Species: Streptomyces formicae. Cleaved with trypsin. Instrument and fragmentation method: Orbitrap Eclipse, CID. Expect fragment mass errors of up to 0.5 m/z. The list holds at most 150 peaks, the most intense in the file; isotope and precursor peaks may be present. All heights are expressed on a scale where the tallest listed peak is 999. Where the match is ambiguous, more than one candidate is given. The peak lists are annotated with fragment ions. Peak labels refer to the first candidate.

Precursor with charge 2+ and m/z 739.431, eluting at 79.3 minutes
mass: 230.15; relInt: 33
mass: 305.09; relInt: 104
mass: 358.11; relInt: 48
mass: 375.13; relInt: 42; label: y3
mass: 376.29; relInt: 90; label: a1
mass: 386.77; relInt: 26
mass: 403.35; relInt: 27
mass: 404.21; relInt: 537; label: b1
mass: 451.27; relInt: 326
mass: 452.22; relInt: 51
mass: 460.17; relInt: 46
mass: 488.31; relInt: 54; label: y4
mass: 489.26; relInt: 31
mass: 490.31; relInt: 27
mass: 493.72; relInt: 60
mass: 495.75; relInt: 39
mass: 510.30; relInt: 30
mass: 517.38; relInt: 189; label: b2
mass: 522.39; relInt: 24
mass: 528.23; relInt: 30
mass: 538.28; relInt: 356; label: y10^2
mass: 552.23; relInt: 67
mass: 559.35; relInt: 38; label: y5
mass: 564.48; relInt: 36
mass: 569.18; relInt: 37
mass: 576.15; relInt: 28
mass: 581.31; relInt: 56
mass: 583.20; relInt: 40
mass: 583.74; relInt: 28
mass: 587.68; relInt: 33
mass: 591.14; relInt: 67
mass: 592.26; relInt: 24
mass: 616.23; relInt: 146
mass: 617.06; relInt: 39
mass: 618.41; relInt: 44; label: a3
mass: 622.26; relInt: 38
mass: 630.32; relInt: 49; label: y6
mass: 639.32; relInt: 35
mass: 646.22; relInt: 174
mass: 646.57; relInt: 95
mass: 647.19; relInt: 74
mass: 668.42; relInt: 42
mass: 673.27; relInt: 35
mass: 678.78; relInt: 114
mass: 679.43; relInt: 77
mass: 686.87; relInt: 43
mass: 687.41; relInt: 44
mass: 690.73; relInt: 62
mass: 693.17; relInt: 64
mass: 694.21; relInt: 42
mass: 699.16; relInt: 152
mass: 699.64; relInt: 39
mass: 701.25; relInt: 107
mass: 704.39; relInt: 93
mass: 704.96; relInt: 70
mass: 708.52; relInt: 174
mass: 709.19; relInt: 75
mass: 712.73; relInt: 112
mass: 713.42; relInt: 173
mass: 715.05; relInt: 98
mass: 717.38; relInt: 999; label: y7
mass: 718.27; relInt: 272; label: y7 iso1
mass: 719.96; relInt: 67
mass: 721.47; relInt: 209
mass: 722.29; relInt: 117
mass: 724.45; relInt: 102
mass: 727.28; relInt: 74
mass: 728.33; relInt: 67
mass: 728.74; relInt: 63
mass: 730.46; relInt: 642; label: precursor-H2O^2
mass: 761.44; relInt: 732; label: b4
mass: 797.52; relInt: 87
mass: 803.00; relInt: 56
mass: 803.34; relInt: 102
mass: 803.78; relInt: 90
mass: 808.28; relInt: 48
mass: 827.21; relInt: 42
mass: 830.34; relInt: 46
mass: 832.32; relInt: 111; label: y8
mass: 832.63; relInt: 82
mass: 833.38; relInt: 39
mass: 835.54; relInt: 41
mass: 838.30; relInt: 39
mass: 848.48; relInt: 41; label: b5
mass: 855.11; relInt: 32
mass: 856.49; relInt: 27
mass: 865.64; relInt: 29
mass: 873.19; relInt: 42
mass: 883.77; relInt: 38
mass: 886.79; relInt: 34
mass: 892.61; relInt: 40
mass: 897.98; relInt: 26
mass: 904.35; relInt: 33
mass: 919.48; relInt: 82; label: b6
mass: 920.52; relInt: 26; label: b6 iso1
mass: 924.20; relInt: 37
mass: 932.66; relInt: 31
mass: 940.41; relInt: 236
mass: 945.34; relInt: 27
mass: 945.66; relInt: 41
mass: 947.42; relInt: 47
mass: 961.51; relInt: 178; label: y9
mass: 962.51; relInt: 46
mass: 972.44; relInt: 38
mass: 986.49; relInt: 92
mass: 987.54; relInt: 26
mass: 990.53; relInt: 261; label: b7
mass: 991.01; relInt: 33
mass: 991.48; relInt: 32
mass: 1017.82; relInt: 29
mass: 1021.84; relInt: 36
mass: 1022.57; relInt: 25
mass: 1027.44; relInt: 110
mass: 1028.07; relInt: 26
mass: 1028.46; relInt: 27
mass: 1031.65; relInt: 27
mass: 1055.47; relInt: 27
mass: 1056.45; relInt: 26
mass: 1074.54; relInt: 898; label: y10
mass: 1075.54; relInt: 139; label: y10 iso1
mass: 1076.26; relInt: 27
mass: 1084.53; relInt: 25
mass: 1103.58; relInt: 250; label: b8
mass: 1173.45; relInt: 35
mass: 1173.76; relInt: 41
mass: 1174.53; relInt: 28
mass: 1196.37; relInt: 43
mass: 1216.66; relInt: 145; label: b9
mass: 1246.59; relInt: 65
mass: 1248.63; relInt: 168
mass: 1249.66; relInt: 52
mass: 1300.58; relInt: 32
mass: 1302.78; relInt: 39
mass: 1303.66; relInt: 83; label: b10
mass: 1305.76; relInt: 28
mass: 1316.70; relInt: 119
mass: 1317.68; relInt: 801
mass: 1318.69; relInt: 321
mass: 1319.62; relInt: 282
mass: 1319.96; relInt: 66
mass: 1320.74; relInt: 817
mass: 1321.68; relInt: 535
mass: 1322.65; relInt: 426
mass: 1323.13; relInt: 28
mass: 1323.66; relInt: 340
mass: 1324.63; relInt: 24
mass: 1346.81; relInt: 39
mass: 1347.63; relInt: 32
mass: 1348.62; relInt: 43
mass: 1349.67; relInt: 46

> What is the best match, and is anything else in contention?
[+304.2071]-VLEDSAAILSR (confidence 99%)

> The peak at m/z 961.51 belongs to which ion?
Assignment for m/z 961.51: y9, i.e. the last 9 residues (EDSAAILSR), charge 1+.

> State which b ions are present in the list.
b1, b2, b4, b5, b6, b7, b8, b9 and b10.

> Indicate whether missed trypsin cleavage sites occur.
None present.